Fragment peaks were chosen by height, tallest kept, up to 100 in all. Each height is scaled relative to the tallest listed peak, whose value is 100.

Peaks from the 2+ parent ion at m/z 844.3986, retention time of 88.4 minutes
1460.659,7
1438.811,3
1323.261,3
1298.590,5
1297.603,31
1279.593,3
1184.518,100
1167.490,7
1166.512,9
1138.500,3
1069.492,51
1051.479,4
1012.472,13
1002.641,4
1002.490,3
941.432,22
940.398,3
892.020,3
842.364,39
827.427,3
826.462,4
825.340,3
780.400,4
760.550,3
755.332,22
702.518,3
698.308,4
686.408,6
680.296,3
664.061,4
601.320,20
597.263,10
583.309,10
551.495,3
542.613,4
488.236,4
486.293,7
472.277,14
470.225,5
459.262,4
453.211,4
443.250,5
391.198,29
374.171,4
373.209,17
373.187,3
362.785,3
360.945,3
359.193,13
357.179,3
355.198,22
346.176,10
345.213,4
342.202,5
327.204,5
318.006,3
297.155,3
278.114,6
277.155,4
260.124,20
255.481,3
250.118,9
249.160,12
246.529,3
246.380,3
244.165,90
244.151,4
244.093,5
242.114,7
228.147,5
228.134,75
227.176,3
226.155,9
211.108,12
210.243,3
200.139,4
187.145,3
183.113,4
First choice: INYLN[Deamidated]GAVSGTGSYDR
How sure: 99%
Other candidates: -
Modified residues: deamidation on N5
Intensity explained: 57%
Backbone bonds with an ion: 11 of 15
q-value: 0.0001
Observed mass: 1686.783 Da
Order not shown by the fragments: I1-N2, G12-S13, Y14-R16
Identified fragments: 1184.52 [y12], 228.13 [b2], 1069.49 [y11], 842.36 [y8], 1297.60 [y13], 391.20 [b3], 755.33 [y7], 941.43 [y9], 1012.47 [y10], 211.11 [b2-NH3], 249.16 [int(YL-CO)], 597.26 [y5], 250.12 [int(NY-CO)], 1166.51 [y12-H2O], 1167.49 [y12-NH3], 1460.66 [y14], 278.11 [int(NY)], 244.09 [int(N[Deamidated]GA)], 1051.48 [y11-H2O], 200.14 [a2], 453.21 [y3], 277.16 [int(YL)], 374.17 [b3-NH3], 698.31 [y6], 1279.59 [y13-H2O], 825.34 [y8-NH3], 357.18 [int(LN[Deamidated]GA)], 373.19 [b3-H2O], 680.30 [y6-H2O]

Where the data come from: The sample analysed here came from Chlorobaculum tepidum TLS. Sample details: material: whole cell lysate; time: 40 hours post incubation. Digestion was done with trypsin. Fragmentation mode: HCD.